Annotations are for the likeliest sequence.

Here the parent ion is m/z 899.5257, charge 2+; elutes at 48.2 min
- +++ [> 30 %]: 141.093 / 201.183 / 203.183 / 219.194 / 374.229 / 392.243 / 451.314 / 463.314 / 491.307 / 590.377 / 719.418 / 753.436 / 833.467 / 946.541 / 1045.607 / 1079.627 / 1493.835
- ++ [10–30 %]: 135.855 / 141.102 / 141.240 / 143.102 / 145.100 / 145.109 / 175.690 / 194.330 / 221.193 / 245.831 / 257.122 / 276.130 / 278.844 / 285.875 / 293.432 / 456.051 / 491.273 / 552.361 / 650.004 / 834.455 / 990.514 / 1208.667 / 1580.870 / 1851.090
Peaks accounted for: b1+ = 392.243 | y1+ = 451.314 | a2+ = 463.314 | b2+ = 491.307 | y2+ = 552.361 | b3+ = 590.377 | b4+ = 719.418 | y4+ = 753.436 | b5+ = 833.467 | b6+ = 946.541 | b7+ = 1045.607 | y7+ = 1079.627 | y8+ = 1208.667
Candidate: [iTRAQ8plex]-SVVENLVSNTK[iTRAQ8plex] (very strong)
Theoretical neutral mass: 1797.0457 Da

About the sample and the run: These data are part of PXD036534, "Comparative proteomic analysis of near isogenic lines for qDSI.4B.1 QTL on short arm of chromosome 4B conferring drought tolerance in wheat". The origin of the sample is Triticum aestivum. Experimental condition: strain: near-isogenic line pair qDSI.4B.1-8; material: flag leaf; time: 7 days after anthesis; fraction: 8. Digestion was done with trypsin. Recorded on Q Exactive HF.